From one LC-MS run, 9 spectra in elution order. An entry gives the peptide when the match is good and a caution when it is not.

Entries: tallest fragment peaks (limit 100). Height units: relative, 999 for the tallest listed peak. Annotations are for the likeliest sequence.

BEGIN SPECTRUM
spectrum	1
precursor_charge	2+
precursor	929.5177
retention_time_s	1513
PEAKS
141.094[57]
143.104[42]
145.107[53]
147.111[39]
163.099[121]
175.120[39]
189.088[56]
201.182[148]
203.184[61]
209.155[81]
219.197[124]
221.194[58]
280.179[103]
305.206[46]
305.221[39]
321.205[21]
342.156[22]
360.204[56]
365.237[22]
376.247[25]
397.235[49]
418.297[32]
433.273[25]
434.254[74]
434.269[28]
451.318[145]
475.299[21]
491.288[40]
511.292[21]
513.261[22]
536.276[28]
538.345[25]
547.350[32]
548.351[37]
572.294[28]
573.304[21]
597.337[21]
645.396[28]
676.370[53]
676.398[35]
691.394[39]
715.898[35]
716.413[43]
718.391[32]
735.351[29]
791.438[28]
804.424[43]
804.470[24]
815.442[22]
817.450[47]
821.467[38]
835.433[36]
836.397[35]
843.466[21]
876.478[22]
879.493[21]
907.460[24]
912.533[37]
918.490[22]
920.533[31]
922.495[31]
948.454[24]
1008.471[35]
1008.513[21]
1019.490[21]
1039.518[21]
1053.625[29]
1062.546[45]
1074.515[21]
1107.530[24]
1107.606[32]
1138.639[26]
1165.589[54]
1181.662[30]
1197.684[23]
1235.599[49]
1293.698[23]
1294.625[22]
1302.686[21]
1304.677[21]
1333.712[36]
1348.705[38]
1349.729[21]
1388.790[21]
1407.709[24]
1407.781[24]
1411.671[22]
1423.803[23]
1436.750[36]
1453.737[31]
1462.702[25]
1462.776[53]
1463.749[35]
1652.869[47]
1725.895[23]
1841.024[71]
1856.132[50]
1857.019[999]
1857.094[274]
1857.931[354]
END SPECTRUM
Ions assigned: nothing assigned
Candidate: unassigned
Precursor neutral mass: 1857.021 Da

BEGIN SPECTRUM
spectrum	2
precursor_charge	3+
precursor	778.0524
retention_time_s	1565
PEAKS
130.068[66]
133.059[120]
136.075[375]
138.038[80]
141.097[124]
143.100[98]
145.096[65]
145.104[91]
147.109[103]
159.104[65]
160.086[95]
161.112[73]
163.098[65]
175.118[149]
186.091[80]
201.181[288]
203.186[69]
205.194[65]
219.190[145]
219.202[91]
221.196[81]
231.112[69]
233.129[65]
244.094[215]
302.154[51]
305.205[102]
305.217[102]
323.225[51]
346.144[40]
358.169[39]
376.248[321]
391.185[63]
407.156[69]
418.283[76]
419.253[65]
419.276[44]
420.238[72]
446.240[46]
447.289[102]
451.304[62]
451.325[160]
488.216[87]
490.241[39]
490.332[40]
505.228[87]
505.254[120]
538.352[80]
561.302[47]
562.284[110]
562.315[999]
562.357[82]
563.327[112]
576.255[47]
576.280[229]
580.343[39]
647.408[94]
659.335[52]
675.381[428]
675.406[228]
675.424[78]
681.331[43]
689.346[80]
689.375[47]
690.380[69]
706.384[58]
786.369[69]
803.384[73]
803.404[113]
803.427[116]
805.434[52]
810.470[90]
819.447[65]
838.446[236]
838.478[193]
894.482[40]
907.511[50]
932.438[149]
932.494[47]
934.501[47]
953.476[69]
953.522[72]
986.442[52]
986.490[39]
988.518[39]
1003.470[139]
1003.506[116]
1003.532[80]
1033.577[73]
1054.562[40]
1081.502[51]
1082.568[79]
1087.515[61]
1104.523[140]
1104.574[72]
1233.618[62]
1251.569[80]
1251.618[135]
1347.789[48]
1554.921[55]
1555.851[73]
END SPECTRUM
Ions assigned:
Y immonium	136.08
y1	175.12
b1	376.25
internal YN[Deamidated]Q	407.16
b2	447.29
y4-NH3	488.22
y4	505.23
b3	562.32
y5	576.28
b4	675.41
y12-H2O++	681.33
y6	689.35
y7-NH3	786.37
y7	803.40
b5	838.45
y8	932.44
b6	953.48
y9-NH3	986.44
y9	1003.47
y10-NH3	1087.52
y10	1104.52
y11	1251.62
Candidate: [iTRAQ8plex]-AADIYN[Deamidated]QFTAENLANSER [95%]
Calculated mass: 2331.1286 Da; Taxon: Arachis hypogaea; Precursor neutral mass: 2331.135 Da

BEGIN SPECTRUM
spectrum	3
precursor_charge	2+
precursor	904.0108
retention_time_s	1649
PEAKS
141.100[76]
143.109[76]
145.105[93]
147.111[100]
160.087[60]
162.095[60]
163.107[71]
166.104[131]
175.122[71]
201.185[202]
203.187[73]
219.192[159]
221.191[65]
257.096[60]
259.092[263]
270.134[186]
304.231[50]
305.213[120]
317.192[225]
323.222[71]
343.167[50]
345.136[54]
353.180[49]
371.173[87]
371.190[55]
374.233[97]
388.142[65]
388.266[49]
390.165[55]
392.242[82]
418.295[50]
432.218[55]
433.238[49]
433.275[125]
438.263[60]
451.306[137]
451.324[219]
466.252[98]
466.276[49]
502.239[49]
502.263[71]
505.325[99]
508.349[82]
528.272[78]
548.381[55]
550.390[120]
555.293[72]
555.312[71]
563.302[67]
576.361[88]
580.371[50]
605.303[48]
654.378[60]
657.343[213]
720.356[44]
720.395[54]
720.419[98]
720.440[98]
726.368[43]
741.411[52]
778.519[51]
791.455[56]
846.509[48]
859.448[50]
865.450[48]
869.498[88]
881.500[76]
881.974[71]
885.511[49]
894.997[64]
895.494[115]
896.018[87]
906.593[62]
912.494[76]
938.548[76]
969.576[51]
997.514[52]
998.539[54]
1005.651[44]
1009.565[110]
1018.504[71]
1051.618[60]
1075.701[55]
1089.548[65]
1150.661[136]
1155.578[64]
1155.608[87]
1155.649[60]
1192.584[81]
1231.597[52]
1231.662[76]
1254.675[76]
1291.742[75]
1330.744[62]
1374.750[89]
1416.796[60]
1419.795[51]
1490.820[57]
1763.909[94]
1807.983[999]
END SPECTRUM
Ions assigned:
y1	175.12
cleaved tag	305.21
y3	317.19
b1	392.24
y4	432.22
b2	505.33
a3	548.38
b3	576.36
y6	657.34
b5	791.46
y8	869.50
precursor-H2O++	895.00
precursor-NH3++	895.49
b7	1051.62
b8	1150.66
y11	1231.66
b11	1490.82
Candidate: [iTRAQ8plex]-SLASQFLVPQN[Deamidated]AAR [95%]
Calculated mass: 1805.9943 Da; Precursor neutral mass: 1806.007 Da

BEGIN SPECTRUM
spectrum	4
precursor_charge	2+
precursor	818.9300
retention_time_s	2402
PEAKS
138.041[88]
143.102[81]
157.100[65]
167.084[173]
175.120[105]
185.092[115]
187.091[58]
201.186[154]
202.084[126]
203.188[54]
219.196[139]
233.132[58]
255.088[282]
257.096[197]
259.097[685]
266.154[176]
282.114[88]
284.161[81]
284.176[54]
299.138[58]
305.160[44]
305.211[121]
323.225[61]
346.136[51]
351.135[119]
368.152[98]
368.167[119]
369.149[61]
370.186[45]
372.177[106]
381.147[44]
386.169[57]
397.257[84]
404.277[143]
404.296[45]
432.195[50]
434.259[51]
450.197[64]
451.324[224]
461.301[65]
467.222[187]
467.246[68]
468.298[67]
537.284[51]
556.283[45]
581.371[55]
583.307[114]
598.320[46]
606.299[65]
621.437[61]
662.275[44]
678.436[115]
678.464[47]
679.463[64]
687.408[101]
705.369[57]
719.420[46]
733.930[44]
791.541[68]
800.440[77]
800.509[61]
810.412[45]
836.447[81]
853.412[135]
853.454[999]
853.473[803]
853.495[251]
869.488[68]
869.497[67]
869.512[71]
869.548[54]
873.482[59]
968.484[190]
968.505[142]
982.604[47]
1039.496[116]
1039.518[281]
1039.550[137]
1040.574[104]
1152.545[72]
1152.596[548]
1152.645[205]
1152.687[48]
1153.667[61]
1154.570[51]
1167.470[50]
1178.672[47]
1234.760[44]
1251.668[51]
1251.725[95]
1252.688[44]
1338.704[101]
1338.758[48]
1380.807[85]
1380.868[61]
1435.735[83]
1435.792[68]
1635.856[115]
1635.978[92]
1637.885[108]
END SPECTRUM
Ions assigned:
y1	175.12
b2	202.08
b3-NH3	282.11
internal PSV	284.16
b3	299.14
y2-NH3	305.16
b4-H2O	368.15
b4	386.17
b5-H2O	467.22
y4	556.28
internal PSVLAD	583.31
b6	598.32
precursor-NH3++	810.41
y7	853.45
b10	968.48
y9	1039.52
y10	1152.60
y11	1251.67
y12	1338.70
y13	1435.74
Candidate: SNPSVLADPSLSFFR [99%]
Calculated mass: 1635.8257 Da; Precursor neutral mass: 1635.845 Da

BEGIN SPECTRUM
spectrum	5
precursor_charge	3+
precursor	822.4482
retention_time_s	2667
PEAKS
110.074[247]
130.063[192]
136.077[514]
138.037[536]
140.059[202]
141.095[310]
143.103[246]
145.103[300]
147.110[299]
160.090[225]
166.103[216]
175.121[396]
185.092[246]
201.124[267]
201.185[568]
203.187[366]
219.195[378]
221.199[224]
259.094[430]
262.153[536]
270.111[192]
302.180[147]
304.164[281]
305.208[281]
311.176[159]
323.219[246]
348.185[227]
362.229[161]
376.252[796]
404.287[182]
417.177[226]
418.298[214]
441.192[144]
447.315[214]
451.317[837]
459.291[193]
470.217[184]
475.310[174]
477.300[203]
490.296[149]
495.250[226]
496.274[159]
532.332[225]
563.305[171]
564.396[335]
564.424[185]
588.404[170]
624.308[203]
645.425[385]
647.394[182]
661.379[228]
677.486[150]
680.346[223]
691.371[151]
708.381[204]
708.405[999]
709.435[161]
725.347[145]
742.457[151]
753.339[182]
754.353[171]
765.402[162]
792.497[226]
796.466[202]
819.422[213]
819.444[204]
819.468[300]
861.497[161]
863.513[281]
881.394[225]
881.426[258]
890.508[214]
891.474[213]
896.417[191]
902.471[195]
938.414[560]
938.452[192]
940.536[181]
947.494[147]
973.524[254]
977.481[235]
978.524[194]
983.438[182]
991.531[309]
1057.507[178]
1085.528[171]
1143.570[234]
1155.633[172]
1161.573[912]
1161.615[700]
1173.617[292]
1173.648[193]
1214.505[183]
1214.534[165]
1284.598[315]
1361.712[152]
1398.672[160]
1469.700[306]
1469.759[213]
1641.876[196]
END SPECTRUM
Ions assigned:
y1	175.12
y2	262.15
internal PGN[Deamidated]	270.11
b1	376.25
internal PGN[Deamidated]F	417.18
b2-H2O	459.29
b2	477.30
y6-NH3	691.37
y6	708.41
b5	819.44
b7-H2O	973.52
b7	991.53
y11-H2O	1143.57
y11	1161.57
b9-H2O	1173.65
y13	1361.71
Candidate: [iTRAQ8plex]-ATLNDATLSLPSPGN[Deamidated]FLSVSR [85%]
Calculated mass: 2464.3116 Da; Precursor neutral mass: 2464.323 Da

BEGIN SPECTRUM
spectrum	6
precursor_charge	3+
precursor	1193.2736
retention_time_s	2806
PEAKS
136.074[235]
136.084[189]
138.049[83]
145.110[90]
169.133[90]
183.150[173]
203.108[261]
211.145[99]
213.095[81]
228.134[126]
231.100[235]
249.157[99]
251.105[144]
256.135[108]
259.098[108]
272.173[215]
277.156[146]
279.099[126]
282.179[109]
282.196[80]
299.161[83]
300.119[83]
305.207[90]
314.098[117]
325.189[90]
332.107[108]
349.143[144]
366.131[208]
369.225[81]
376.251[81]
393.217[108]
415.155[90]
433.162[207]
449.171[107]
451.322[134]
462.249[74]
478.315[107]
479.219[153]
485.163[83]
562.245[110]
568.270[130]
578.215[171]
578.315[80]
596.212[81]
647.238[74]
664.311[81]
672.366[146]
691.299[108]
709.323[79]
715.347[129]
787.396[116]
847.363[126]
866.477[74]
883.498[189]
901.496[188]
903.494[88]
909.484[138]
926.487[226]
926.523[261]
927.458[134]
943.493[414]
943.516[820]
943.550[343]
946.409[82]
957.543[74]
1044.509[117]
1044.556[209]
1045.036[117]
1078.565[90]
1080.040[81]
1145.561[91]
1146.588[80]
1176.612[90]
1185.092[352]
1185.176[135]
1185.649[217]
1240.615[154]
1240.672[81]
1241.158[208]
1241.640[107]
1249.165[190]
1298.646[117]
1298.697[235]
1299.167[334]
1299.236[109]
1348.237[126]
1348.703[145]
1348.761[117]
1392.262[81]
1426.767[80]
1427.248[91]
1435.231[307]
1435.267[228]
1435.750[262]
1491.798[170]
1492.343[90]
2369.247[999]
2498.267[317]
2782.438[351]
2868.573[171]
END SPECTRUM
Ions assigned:
Y immonium	136.07
a2	203.11
b2	231.10
y4-H2O++	249.16
y2	272.17
b3-H2O	300.12
internal VQP	325.19
internal SDY	366.13
b4-H2O	415.16
b4	433.16
internal SDYL	479.22
b5-H2O	578.22
b5	596.21
b6-H2O	691.30
b6	709.32
y8-NH3	926.49
y8	943.52
y19++	1044.51
y20++	1080.04
y22-NH3++	1176.61
y10	1185.65
y23-NH3++	1240.62
y23++	1249.17
y24++	1298.70
y25++	1348.24
y27-NH3++	1426.77
y27++	1435.23
y28++	1491.80
y22	2369.25
y26	2782.44
Candidate: TESDYLSSVVQPLAPVQGGEFSTLEPPSFSRPR [90%]
Calculated mass: 3576.7736 Da; Precursor neutral mass: 3576.799 Da

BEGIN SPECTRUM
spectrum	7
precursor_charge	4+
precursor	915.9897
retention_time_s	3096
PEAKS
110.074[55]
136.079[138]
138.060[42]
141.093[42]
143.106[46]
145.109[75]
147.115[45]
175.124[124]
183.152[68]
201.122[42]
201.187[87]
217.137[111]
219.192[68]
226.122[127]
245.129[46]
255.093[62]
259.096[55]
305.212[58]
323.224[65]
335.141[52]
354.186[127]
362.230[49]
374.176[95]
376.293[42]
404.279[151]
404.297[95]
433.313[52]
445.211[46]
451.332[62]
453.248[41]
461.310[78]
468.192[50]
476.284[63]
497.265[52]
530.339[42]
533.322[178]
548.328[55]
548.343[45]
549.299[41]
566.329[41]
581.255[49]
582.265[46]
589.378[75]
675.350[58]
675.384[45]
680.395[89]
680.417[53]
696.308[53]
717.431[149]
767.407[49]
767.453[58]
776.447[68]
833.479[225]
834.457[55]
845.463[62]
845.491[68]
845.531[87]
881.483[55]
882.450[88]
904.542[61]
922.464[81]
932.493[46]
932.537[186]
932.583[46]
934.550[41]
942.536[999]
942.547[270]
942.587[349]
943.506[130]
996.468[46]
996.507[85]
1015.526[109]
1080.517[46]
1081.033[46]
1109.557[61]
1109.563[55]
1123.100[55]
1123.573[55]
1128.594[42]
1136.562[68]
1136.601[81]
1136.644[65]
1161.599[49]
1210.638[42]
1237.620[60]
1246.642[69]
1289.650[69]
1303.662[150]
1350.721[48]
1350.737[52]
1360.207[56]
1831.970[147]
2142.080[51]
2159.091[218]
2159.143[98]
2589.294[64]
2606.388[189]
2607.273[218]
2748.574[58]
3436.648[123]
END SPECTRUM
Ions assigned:
H immonium	110.07
cleaved tag	305.21
a1	376.29
b1	404.28
internal NIPQ	453.25
y4	476.28
b2	533.32
y5	589.38
b3	680.40
y6	717.43
y7	845.49
b5	882.45
y8	942.54
b6	996.51
b15++	1015.53
b7	1109.56
b17++	1136.60
b8	1237.62
b19++	1246.64
b20++	1303.66
b9	1350.72
b21++	1360.21
b16-NH3	2142.08
b16	2159.09
b20-NH3	2589.29
Candidate: [iTRAQ8plex]-VEFSN[Deamidated]NLQILDLSHNEIYGNIPQQLTTVR [70%] or [iTRAQ8plex]-VEFSNN[Deamidated]LQILDLSHNEIYGNIPQQLTTVR [30%]
Localization is not certain.
Taxon: Arachis hypogaea; Precursor neutral mass: 3659.930 Da

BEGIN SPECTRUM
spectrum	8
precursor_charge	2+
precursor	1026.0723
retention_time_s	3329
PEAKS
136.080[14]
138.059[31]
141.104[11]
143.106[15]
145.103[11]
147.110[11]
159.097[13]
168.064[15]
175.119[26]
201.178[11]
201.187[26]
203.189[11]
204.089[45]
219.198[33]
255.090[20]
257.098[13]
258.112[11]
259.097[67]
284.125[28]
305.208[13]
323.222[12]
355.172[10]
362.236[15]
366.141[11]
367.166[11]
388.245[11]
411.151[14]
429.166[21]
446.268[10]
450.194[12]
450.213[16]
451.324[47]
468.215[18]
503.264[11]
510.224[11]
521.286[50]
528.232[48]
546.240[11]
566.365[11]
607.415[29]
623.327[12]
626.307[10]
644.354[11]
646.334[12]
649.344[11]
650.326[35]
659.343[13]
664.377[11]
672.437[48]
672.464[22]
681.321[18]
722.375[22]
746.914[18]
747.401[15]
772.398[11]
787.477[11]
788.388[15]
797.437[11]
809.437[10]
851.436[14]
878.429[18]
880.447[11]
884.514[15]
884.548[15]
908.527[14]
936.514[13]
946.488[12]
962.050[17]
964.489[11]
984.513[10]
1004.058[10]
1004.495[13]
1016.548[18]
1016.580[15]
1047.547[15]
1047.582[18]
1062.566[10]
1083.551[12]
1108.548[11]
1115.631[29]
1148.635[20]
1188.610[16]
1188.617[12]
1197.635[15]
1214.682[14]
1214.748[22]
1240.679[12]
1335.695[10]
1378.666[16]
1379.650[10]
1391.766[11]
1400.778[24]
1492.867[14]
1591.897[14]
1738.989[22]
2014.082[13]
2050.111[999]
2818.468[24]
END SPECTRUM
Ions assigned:
y1	175.12
y4	446.27
b2-H2O	503.26
b2	521.29
b3	650.33
y6	672.44
y7	787.48
precursor-H2O++	1016.55
y10	1115.63
y11	1214.68
b9	1378.67
y12	1400.78
precursor	2050.11
Candidate: [iTRAQ8plex]-TDEWVTNLDLLTGLR selected as M+1 [70%]
Precursor neutral mass: 2050.130 Da (M+1 peak)

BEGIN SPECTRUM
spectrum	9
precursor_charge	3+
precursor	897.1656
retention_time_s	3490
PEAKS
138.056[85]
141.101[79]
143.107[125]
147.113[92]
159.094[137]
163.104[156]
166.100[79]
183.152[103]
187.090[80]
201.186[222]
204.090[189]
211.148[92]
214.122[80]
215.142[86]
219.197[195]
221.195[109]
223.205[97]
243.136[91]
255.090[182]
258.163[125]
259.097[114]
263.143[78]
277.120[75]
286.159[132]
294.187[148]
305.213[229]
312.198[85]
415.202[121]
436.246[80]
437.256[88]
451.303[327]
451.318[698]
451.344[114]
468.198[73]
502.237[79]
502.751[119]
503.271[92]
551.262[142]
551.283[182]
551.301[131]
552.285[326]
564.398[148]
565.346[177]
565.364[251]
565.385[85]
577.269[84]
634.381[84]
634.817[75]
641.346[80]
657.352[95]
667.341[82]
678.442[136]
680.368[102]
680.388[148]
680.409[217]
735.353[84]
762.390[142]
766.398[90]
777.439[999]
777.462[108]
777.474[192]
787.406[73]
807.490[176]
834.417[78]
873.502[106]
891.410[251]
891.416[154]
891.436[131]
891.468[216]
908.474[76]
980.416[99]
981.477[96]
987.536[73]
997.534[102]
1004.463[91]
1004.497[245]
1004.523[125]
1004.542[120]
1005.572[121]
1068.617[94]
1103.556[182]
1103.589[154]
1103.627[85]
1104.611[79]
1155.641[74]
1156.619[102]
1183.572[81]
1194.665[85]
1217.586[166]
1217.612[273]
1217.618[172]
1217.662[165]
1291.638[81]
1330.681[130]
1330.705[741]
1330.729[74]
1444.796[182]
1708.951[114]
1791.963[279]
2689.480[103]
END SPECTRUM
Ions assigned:
cleaved tag	305.21
b1	436.25
y1	451.32
b2	551.28
y2	565.36
internal PNELVN	667.34
y3	680.39
b4	762.39
y4	777.44
b5	891.42
y5	891.47
y6-NH3	987.54
b6	1004.50
b7	1103.56
b8	1217.61
b9	1330.71
precursor	2689.48
Candidate: [iTRAQ8plex]-MDPNELVNLIEILNPN[Deamidated]NK[iTRAQ8plex] [90%] or [iTRAQ8plex]-MDPNELVNLIEILNPNN[Deamidated]K[iTRAQ8plex] [5%]
Localization is not certain.
Calculated mass: 2688.4618 Da; Precursor neutral mass: 2688.475 Da

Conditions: This sample is of Arachis hypogaea origin. Recorded for this sample: run type: fraction series; material: shell; extract: high-pH reversed-phase peptide fraction; itraq channels: mixed treatment conditions. Digestion: trypsin. Tandem mass spectra were obtained on TripleTOF 5600.